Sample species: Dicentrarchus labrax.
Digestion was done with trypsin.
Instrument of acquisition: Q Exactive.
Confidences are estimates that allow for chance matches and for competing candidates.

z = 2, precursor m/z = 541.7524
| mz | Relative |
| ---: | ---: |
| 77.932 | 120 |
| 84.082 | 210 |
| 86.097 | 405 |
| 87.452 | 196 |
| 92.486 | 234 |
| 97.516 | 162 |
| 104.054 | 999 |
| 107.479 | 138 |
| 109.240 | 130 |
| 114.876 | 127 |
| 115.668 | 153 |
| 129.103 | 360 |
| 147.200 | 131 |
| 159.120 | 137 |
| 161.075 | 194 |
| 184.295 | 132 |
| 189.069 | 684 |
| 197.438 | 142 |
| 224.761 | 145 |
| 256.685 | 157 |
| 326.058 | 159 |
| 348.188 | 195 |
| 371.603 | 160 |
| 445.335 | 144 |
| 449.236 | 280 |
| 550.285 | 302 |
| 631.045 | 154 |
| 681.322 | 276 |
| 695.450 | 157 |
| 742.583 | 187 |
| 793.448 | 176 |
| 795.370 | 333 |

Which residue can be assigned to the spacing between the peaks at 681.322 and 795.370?
Between the peaks lies a gap of 114.048, matching asparagine (N), for which the residue mass is 114.043.

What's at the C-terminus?
Residue: lysine (K).

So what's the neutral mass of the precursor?
1081.490 Da, found by subtracting 1.00728 from the m/z and multiplying the difference by 2.

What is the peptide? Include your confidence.
MGVNMTTSNK (high)

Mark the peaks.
[(84.08, "imm K-NH3"), (104.05, "imm M"), (129.10, "y1-H2O"), (161.08, "a2"), (189.07, "b2"), (348.19, "y3"), (449.24, "y4"), (550.29, "y5"), (681.32, "y6"), (795.37, "y7")]

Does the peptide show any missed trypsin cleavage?
Missed cleavages: none.